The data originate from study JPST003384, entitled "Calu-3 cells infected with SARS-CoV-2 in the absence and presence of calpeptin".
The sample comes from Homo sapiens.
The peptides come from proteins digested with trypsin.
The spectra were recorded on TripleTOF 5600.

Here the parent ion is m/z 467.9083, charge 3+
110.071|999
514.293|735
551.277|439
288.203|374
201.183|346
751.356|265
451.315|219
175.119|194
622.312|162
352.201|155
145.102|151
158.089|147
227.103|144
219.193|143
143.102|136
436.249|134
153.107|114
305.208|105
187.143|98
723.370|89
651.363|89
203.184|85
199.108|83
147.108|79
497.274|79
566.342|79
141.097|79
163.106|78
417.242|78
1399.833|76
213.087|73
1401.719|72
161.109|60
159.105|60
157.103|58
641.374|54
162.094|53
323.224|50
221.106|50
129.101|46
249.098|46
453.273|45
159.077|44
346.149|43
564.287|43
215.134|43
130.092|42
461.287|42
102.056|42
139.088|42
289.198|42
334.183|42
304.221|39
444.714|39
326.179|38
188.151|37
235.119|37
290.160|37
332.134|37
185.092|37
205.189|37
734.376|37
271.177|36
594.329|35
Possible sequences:
1. [iTRAQ8plex]-MDAEHPELR, 0.99
Error: +0.4 ppm | Intensity explained: 55% | From protein: Secernin-1 (SCRN1, Q12765) | Precursor neutral mass: 1400.703 Da | Stretches of unproven order: none
Assignments: {"110.071": "imm. H", "158.089": "y1-NH3", "175.119": "y1", "199.108": "internal PE-CO", "227.103": "internal PE", "235.119": "internal HP", "271.177": "y2-NH3", "288.203": "y2", "326.179": "y5++", "417.242": "y3", "436.249": "b1", "444.714": "b5++", "497.274": "y4-NH3", "514.293": "y4", "551.277": "b2", "594.329": "a3", "622.312": "b3", "651.363": "y5", "751.356": "b4"}